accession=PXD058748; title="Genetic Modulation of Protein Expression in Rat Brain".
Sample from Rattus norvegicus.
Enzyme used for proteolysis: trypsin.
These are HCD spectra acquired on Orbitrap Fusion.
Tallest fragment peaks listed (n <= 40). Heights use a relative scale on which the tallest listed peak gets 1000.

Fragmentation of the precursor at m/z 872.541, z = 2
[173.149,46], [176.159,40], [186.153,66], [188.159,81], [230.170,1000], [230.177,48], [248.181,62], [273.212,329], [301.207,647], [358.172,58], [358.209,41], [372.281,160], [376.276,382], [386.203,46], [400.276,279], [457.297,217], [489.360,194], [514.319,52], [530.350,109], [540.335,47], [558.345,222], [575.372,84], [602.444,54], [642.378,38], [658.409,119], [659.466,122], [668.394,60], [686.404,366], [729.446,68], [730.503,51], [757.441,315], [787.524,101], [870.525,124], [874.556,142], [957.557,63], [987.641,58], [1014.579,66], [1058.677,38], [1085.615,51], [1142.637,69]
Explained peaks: 376.28 is y1 | 489.36 is y2 | 602.44 is y3 | 659.47 is y4 | 730.50 is y5 | 787.52 is y6 | 874.56 is y7 | 987.64 is y8 | 1058.68 is y9 | 301.21 is b1 | 400.28 is b2 | 457.30 is b3 | 558.35 is b4 | 686.40 is b5 | 757.44 is b6 | 870.53 is b7 | 957.56 is b8 | 1014.58 is b9 | 1085.62 is b10 | 1142.64 is b11 | 540.34 is b4-H2O | 668.39 is b5-H2O | 273.21 is a1 | 372.28 is a2 | 530.35 is a4 | 658.41 is a5 | 729.45 is a6 | 358.17 is internal GTQA | 386.20 is internal VGTQ | 230.17 is intact tag
First choice: (+229.16)-AVGTQALSGAGLLK(+229.16) (prob. 99%)
Modifications: a TMT 6/10/11-plex tag on the N-terminus and a TMT 6/10/11-plex tag on K14
Bond coverage: 13 of 13
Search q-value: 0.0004
From protein: Sorting nexin-1 (Snx1, Q99N27)
Organism: Rattus norvegicus
Neutral mass: 1743.067 Da
Residues the ladder does not order: none